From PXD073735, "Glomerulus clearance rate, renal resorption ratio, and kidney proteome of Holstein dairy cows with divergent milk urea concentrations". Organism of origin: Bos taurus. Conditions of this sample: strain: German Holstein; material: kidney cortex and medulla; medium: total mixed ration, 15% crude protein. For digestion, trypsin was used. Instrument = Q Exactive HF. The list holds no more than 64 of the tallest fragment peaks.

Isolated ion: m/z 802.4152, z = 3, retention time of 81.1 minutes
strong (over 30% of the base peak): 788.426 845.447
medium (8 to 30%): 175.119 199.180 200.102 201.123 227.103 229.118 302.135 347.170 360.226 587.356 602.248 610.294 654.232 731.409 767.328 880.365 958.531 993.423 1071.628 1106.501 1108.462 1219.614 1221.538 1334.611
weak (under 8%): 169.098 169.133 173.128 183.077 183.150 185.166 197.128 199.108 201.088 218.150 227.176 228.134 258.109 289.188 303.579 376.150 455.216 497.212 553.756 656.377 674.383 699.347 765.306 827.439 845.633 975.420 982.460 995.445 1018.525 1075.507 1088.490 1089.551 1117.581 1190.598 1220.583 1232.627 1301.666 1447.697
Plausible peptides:
1. DLPEPYDYDLIIIGGGSGGLAAAK: firm, 99%
Calculated monoisotopic mass: 2404.2162 Da
Error: +3.1 ppm
Backbone bonds with an ion: 15 of 23
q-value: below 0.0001
Measured neutral mass: 2404.224 Da
What each peak is: 218.150: y2; 289.188: y3; 360.226: y4; 587.356: y7; 674.383: y8; 731.409: y9; 788.426: y10; 845.447: y11; 958.531: y12; 1071.628: y13; 229.118: b2; 455.216: b4; 993.423: b8; 1108.462: b9; 1221.538: b10; 1334.611: b11; 1447.697: b12; 656.377: y8-18; 827.439: y11-18; 975.420: b8-18; 201.123: a2; 199.108: int(PE-28); 199.180: int(LI-28); 227.103: int(PE); 227.176: int(LI); 228.134: int(IGG); 376.150: int(PYD); 602.248: int(PEPYD); 765.306: int(PEPYDY); 767.328: int(PYDYDL)